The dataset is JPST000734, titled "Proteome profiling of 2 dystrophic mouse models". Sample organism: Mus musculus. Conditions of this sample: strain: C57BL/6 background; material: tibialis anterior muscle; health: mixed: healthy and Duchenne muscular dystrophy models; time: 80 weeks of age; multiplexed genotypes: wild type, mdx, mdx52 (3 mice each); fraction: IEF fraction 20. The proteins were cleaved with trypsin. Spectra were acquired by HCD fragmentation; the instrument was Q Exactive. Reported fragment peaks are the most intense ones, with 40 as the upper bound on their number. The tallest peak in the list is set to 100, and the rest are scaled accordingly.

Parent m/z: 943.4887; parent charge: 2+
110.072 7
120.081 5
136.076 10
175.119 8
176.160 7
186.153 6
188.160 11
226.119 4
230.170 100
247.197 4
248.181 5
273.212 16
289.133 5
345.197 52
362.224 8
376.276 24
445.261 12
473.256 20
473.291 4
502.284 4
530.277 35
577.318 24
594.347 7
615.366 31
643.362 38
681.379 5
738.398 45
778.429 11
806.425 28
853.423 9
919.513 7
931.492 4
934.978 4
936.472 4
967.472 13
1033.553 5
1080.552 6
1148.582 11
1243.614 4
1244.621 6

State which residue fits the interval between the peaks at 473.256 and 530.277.
Between the peaks lies a gap of 57.021, matching glycine (G), for which the residue mass is 57.021.

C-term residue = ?
It is lysine (K).

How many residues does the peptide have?
Number of residues: 12.

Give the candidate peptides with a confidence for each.
(tmt)-DQGLYINDGSW(diox)K(tmt)
Reliability: 0.90

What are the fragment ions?
y1 at 376.276 | y2 at 594.347 | y3 at 681.379 | y4 at 738.398 | y5 at 853.423 | y6 at 967.472 | y7 at 1080.552 | y8 at 1243.614 | b1 at 345.197 | b2 at 473.256 | b3 at 530.277 | b4 at 643.362 | b5 at 806.425 | b6 at 919.513 | b7 at 1033.553 | b8 at 1148.582 | y2-NH3 at 577.318 | a2 at 445.261 | a3 at 502.284 | a4 at 615.366 | a5 at 778.429 | precursor-NH3(2+) at 934.978 | Imm-Y at 136.076 | intact tag at 230.170

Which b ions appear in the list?
b1, b2, b3, b4, b5, b6, b7 and b8.